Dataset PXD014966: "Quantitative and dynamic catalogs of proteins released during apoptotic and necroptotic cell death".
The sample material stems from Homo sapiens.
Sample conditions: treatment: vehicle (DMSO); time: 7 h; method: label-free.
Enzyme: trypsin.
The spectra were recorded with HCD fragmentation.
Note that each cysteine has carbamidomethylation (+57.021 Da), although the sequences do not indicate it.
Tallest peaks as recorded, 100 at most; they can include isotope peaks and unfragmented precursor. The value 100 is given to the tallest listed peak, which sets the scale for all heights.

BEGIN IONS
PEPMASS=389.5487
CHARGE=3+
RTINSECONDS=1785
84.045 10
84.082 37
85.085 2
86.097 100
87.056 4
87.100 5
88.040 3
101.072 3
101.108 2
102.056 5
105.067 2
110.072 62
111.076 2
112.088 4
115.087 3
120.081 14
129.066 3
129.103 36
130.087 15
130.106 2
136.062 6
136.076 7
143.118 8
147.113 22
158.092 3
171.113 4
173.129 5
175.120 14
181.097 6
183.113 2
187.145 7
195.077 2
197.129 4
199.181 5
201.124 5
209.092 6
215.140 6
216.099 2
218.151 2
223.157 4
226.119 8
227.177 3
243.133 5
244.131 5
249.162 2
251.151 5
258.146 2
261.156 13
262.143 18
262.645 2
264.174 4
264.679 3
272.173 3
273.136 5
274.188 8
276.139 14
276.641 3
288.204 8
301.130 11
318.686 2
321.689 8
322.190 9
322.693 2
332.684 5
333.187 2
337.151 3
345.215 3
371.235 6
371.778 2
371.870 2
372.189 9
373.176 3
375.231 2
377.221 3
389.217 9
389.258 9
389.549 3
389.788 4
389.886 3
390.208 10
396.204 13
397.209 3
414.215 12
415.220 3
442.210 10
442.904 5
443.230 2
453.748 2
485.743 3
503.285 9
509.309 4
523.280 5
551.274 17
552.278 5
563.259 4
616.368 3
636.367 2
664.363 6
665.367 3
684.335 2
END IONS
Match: HYLHIIENK
Conf.: 99%
PTMs: none | Formula: C54H83N15O14 | Calculated mass: 1165.6244 Da | Mass error: -0.1 ppm | Neutral mass: 1165.624 Da | Residues whose order the peaks leave open: H1-Y2, I6-E7
What each peak is:
Imm-E-H2O 84.045
Imm-K-NH3 84.082
Imm-K-NH3 iso1 85.085
Imm-L/I 86.097
Imm-N 87.056
Imm-L/I iso1 87.100
Imm-K 101.108
Imm-E 102.056
Imm-H 110.072
Imm-H iso1 111.076
y1-H2O+ 129.103
y1-NH3+ 130.087
y1-H2O+ iso1 130.106
Imm-Y 136.076
y1+ 147.113
int(II-CO) 199.181
int(IE-CO) 215.140
int(LH-CO) 223.157
int(II) 227.177
int(IE) 243.133
y2-NH3+ 244.131
int(LH) 251.151
y2+ 261.156
a2+ 273.136
b4++ 276.139
b4++ iso1 276.641
b2+ 301.130
b5++ 332.684
b5++ iso1 333.187
y3-H2O+ 372.189
y3-NH3+ 373.176
y6++ 377.221
precursor+++ 389.549
precursor+++ iso1 389.886
b3-H2O+ 396.204
b3-H2O+ iso1 397.209
b3+ 414.215
b3+ iso1 415.220
b7++ 453.748
y4+ 503.285
a4+ 523.280
b4+ 551.274
b4+ iso1 552.278
y5+ 616.368
a5+ 636.367
b5+ 664.363
b5+ iso1 665.367